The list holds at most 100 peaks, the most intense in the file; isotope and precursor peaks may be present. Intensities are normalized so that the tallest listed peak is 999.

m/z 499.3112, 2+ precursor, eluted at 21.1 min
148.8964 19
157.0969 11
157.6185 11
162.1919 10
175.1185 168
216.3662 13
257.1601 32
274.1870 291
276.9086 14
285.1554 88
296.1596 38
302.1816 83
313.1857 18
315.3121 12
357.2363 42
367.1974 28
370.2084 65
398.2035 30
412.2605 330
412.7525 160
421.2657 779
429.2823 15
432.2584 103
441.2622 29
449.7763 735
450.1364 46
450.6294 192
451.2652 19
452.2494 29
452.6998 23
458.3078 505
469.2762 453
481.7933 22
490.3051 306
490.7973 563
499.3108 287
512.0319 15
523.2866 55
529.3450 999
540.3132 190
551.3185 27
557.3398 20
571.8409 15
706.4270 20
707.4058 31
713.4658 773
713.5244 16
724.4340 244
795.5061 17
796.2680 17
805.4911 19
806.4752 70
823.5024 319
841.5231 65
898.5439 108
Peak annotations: 157.0969 (b2), 175.1185 (y1), 257.1601 (a3), 274.1870 (y2), 285.1554 (b3), 313.1857 (int(QK[Propionyl])), 357.2363 (y5++), 370.2084 (int(GQK[Propionyl])), 412.7525 (y6-NH3++), 421.2657 (y6++), 441.2622 (y7-NH3++), 449.7763 (y7++), 451.2652 (b4-H2O), 452.2494 (b4-NH3), 458.3078 (y3), 469.2762 (b4), 490.3051 (precursor-H2O++), 490.7973 (precursor-NH3++), 499.3108 (precursor++), 523.2866 (b5-NH3), 529.3450 (y4), 540.3132 (b5), 706.4270 (b6-H2O), 707.4058 (b6-NH3), 713.4658 (y5), 724.4340 (b6), 795.5061 (a7), 805.4911 (b7-H2O), 806.4752 (b7-NH3), 823.5024 (b7), 841.5231 (y6), 898.5439 (y7)
Assignment: VGQK[Propionyl]AK[Propionyl]VR (90%)
Theoretical neutral mass: 996.6080 Da | Intensity explained: 87% | Bonds covered: 7 of 7 | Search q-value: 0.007

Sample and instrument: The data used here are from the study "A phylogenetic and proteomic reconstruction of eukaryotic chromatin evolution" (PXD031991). Conditions of this sample: organism: Acanthamoeba castellanii; extract: acid-extracted histones. The digesting enzyme was trypsin. Recorded with CID fragmentation (instrument: Orbitrap Fusion Lumos).